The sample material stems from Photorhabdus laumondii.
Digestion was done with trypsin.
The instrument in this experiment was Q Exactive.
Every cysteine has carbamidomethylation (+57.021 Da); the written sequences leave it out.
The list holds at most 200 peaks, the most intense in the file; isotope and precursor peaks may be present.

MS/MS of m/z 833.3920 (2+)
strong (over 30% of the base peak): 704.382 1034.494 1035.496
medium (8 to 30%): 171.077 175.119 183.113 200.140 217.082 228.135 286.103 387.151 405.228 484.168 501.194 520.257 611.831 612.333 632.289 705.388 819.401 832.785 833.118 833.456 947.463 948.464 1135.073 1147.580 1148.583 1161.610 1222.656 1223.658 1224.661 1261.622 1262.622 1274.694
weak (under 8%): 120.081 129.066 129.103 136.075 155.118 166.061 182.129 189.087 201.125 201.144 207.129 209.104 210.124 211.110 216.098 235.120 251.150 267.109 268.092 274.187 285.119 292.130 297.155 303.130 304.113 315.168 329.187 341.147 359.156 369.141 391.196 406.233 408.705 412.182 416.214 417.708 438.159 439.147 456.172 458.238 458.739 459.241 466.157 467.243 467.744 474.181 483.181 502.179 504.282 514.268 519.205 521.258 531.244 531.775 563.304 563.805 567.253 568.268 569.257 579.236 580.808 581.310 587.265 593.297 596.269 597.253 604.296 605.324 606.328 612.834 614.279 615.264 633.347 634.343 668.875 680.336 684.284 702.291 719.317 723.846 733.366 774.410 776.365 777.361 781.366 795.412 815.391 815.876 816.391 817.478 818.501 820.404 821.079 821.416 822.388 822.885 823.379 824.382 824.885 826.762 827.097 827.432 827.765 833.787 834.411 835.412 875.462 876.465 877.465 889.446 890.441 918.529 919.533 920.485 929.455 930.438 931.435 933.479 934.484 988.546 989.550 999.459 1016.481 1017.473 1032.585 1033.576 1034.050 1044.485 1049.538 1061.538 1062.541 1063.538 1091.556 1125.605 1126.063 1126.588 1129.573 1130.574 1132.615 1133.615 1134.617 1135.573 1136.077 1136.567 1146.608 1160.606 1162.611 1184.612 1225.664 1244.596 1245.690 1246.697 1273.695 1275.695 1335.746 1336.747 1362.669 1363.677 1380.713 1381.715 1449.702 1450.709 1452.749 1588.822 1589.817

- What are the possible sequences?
  TDSTNLSQDALDMVR [0.99]

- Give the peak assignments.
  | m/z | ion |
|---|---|
| 175.119 | y1 |
| 274.187 | y2 |
| 405.228 | y3 |
| 520.257 | y4 |
| 704.382 | y6 |
| 819.401 | y7 |
| 947.463 | y8 |
| 1034.494 | y9 |
| 1147.580 | y10 |
| 1261.622 | y11 |
| 1362.669 | y12 |
| 1449.702 | y13 |
| 217.082 | b2 |
| 304.113 | b3 |
| 519.205 | b5 |
| 632.289 | b6 |
| 719.317 | b7 |
| 929.455 | y8-H2O |
| 930.438 | y8-NH3 |
| 1016.481 | y9-H2O |
| 1017.473 | y9-NH3 |
| 1129.573 | y10-H2O |
| 1244.596 | y11-NH3 |
| 286.103 | b3-H2O |
| 387.151 | b4-H2O |
| 501.194 | b5-H2O |
| 502.179 | b5-NH3 |
| 614.279 | b6-H2O |
| 615.264 | b6-NH3 |
| 702.291 | b7-NH3 |
| 189.087 | a2 |
| 604.296 | a6 |
| 824.382 | p-H2O++ |
| 824.885 | p-NH3++ |
| 183.113 | internal LS-H2O |
| 200.140 | internal NL-CO |
| 201.125 | internal LS |
| 216.098 | internal TN |
| 228.135 | internal NL |
| 285.119 | internal STN-H2O |
| 297.155 | internal NLS-H2O |
| 303.130 | internal STN |
| 315.168 | internal NLS |
| 329.187 | internal TNL |
| 416.214 | internal STNL |
| 201.144 | internal NL-CO isotope |
| 406.233 | y3 isotope |
| 521.258 | y4 isotope |
| 705.388 | y6 isotope |
| 820.404 | y7 isotope |
| 821.416 | y7 2nd isotope |
| 931.435 | y8-NH3 isotope |
| 948.464 | y8 isotope |
| 1035.496 | y9 isotope |
| 1130.574 | y10-H2O isotope |
| 1148.583 | y10 isotope |
| 1262.622 | y11 isotope |
| 1363.677 | y12 isotope |
| 1450.709 | y13 isotope |

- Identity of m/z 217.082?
  mz=217.082; ion=b2; description=the first 2 residues (TD), charge 1+

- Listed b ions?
  b2, b3, b5, b6 and b7.

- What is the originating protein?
  DNA topoisomerase 1 (topA, A0A6L9JNB5), residues 322 to 336.

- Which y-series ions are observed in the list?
  y1, y2, y3, y4, y6, y7, y8, y9, y10, y11, y12 and y13.